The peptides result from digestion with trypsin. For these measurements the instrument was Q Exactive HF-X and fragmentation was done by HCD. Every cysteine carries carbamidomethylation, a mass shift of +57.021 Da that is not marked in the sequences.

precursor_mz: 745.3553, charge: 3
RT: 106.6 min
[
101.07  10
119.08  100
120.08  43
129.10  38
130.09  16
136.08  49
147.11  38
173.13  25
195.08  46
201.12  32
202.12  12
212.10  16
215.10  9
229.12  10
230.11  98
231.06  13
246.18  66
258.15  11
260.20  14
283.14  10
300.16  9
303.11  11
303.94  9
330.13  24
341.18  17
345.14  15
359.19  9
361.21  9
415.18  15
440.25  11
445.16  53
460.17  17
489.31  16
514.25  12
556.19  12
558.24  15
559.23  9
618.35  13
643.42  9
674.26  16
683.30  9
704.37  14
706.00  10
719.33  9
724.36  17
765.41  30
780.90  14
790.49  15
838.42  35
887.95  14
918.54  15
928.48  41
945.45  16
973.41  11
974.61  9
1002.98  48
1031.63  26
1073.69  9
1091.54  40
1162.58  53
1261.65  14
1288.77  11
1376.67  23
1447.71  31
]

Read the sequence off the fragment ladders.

Precursor at m/z 745.3553 and 3+, hence neutral mass 2233.044 Da.

With water plus a proton (19.018) as the starting point, the y ladder from the C-terminus reads:
y1 147.11: +128.09 = K
y2 246.18: +99.07 = V
y3 361.21: +115.03 = D
y4 489.31: +128.10 = K
y5 618.35: +129.04 = E
y6 765.41: +147.06 = F
y7 928.48: +163.07 = Y
y8 1091.54: +163.06 = Y
y9 1162.58: +71.04 = A
y10 1261.65: +99.07 = V
y11 1376.67: +115.02 = D
y12 1447.71: +71.04 = A
Gap between the last y ion and the whole peptide (MH+): 786.34 = an unresolved gap

Take a proton (1.007) as the start and read the b series from the N-terminus:
b2 230.11: +229.10 = a gap, perhaps Q + T
b3 345.14: +115.03 = D
b4 460.17: +115.03 = D
b5 559.23: +99.06 = V
b6 674.26: +115.03 = D
b? 973.41: +299.15 = a gap, perhaps L/I + W

The complement of y 1447.71 lies 113.09 from b 674.26: L/I

Together the steps give [229.10]DDVDLADVAYYFEKDVK, with each open stretch written as its mass. Read L as L or I.

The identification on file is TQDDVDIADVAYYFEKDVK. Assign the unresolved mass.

TQ accounts for the 229.10 gap (calc. 229.106).
Whole peptide: calculated 2233.043 Da, measured 2233.044.

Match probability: 99%
Marked peaks: 230.11 [b(2)]; 246.18 [y(2)]; 445.16 [internal DDVD]; 1162.58 [y(9)]; 136.08 [Imm-Y]; 1002.98 [y(17)(2+)]; 120.08 [Imm-F]; 928.48 [y(7)]; 1091.54 [y(8)]; 129.10 [y(1)-18]; 147.11 [y(1)]; 838.42 [y(14)(2+)]; 201.12 [internal DI-28]; 1447.71 [y(12)]; 765.41 [y(6)]; 330.13 [internal DDV]; 1376.67 [y(11)]; 724.36 [y(12)(2+)]; 460.17 [b(4)]; 212.10 [b(2)-18]; 130.09 [y(1)-17]; 489.31 [y(4)]; 674.26 [b(6)]; 415.18 [internal DIAD]; 345.14 [b(3)]; 1261.65 [y(10)]; 780.90 [y(13)(2+)]; 887.95 [y(15)(2+)]; 618.35 [y(5)]; 231.06 [internal DD]; 202.12 [a(2)]; 973.41 [b(9)]; 258.15 [internal EK]; 101.07 [Imm-Q]; 229.12 [internal DI]; 361.21 [y(3)]; 215.10 [internal DV]; 300.16 [internal DIA]; 559.23 [b(5)]